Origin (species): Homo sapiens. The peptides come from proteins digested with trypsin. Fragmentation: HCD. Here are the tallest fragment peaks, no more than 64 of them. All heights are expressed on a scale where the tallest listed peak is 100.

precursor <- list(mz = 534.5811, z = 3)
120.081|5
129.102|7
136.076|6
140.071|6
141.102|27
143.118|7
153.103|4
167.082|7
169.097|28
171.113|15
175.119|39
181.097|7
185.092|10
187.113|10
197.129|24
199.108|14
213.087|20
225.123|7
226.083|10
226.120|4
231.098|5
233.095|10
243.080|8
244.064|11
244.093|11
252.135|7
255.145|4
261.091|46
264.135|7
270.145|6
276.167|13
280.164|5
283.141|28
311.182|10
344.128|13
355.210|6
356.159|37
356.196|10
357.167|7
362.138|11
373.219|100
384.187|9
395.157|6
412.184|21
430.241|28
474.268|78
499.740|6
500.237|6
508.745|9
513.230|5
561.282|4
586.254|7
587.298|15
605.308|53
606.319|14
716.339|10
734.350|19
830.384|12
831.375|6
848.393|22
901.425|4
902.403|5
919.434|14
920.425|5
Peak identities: y1 175.119 | y2 276.167 | y3 373.219 | y3++ 187.113 | y4 474.268 | y5 605.308 | y6 734.350 | y7 848.393 | y8 919.434 | y9++ 508.745 | b2 225.123 | b5 586.254 | y3-H2O 355.210 | y3-NH3 356.196 | y5-H2O 587.298 | y6-H2O 716.339 | y7-H2O 830.384 | y7-NH3 831.375 | y8-H2O 901.425 | y8-NH3 902.403 | y9-H2O++ 499.740 | y9-NH3++ 500.237 | a2 197.129 | PA-CO internal 141.102 | PA internal 169.097 | TP-CO internal 171.113 | TP-H2O internal 181.097 | TP internal 199.108 | ET-H2O internal 213.087 | NE-H2O internal 226.083 | ET internal 231.098 | MT internal 233.095 | ME-H2O internal 243.080 | NE internal 244.093 | TPA-H2O internal 252.135 | ME internal 261.091 | TPA internal 270.145 | PAN internal 283.141 | MET-H2O internal 344.128 | MET internal 362.138 | TPAN internal 384.187 | PANE internal 412.184
Best match: [Gln->pyro-Glu]-QLMETPANEMTPTR
Assignment confidence: 99%
Modifications: cyclisation to pyroglutamate on the N-terminus; Theoretical neutral mass: 1600.7225 Da; Error: -0.7 ppm; Protein match: Cytosol aminopeptidase (LAP3, P28838); Organism: Homo sapiens